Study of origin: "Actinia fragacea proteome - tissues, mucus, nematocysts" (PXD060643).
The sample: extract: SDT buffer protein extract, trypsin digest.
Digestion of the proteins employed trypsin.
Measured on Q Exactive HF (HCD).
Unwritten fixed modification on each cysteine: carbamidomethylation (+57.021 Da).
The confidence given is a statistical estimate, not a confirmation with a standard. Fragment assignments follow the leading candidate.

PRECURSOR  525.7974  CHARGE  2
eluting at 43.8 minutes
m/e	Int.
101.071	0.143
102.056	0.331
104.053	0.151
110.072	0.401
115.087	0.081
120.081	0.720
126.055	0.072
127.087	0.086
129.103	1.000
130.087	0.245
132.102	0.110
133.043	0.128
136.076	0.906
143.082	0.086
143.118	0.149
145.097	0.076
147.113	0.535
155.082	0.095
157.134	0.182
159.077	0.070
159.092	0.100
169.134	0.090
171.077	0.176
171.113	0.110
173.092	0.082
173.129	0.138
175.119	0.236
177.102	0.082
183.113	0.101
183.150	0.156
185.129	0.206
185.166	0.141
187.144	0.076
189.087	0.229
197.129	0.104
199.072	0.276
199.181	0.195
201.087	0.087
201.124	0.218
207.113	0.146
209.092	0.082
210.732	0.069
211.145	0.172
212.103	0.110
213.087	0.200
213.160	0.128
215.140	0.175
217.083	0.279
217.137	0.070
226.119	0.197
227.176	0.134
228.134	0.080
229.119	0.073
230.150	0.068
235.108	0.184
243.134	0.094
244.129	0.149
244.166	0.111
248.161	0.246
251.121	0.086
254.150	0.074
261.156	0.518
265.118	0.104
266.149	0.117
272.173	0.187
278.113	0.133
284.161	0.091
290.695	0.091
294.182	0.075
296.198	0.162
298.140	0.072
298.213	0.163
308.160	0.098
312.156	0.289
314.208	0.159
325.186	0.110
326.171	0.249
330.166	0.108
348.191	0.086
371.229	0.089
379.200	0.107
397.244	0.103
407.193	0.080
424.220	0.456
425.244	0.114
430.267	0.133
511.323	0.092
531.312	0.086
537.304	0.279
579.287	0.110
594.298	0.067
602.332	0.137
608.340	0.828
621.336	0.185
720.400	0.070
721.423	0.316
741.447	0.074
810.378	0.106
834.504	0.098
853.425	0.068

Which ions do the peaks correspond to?
mz,ion
147.113,y1
261.156,y2
424.220,y3
537.304,y4
608.340,y5
721.423,y6
834.504,y7
217.083,b2
330.166,b3
129.103,y1-H2O
130.087,y1-NH3
244.129,y2-NH3
407.193,y3-NH3
199.072,b2-H2O
312.156,b3-H2O
425.244,b4-H2O
102.056,a1
189.087,a2
296.198,int. SLI-H2O
298.213,int. LIA
314.208,int. SLI
348.191,int. ALY
136.076,imm(Y)

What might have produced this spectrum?
ESLIALYNK
Est. probability: 99%

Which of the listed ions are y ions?
y1, y2, y3, y4, y5, y6 and y7.

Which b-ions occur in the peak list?
b2 and b3.

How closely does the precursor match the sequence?
Taking 525.7951 as the calculated m/z, the error equals +4.3 ppm.

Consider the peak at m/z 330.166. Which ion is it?
m/z 330.166: b3, the first 3 residues (ESL), charge 1+.